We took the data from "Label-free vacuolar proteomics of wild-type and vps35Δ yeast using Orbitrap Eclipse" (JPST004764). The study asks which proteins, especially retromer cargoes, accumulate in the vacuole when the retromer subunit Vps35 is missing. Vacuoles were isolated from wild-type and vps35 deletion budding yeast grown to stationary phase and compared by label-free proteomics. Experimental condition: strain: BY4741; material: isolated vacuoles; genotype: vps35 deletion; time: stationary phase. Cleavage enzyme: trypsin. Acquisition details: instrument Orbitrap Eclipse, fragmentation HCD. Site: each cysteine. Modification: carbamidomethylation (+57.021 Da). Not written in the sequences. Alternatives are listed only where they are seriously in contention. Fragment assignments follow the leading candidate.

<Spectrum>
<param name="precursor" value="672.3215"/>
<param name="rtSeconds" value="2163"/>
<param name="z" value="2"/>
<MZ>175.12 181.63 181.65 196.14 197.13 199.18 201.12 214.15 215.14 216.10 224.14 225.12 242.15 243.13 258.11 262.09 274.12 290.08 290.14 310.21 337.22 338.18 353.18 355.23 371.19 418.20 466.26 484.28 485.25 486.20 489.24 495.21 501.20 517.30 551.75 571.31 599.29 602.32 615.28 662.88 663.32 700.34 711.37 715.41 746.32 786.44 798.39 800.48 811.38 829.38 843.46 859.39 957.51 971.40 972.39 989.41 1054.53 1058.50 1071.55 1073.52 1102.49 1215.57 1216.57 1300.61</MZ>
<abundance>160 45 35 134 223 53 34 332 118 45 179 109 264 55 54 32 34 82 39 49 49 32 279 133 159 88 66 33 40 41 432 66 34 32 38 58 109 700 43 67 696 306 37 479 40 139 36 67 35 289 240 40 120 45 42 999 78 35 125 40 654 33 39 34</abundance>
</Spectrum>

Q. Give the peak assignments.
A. 175.12 [y1], 214.15 [a2], 216.10 [int. TN], 224.14 [b2-H2O], 225.12 [b2-NH3], 242.15 [b2], 262.09 [int. CE-CO], 274.12 [int. IC], 290.08 [int. CE], 337.22 [b3-H2O], 338.18 [y2], 355.23 [b3], 485.25 [y3], 486.20 [y7-H2O^2+], 495.21 [y7^2+], 551.75 [y8^2+], 599.29 [y4], 663.32 [precursor-H2O^2+], 700.34 [y5], 811.38 [y6-H2O], 829.38 [y6], 859.39 [b7], 971.40 [y7-H2O], 972.39 [y7-NH3], 989.41 [y7], 1102.49 [y8], 1215.57 [y9], 1216.57 [y9 iso1]

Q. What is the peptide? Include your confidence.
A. {"QLICETNFYR": 0.99}
Further peaks fit a co-eluting peptide: ELQLSSASQNNGAIIAQDR [z=3] - 243.13 [b2], 290.14 [y2], 371.19 [b3], 418.20 [y3], 484.28 [b4], 489.24 [y4], 571.31 [b5], 602.32 [y5], 715.41 [y6], 786.44 [y7], 843.46 [y8], 957.51 [y9], 1058.50 [b10], 1071.55 [y10], 1300.61 [b13]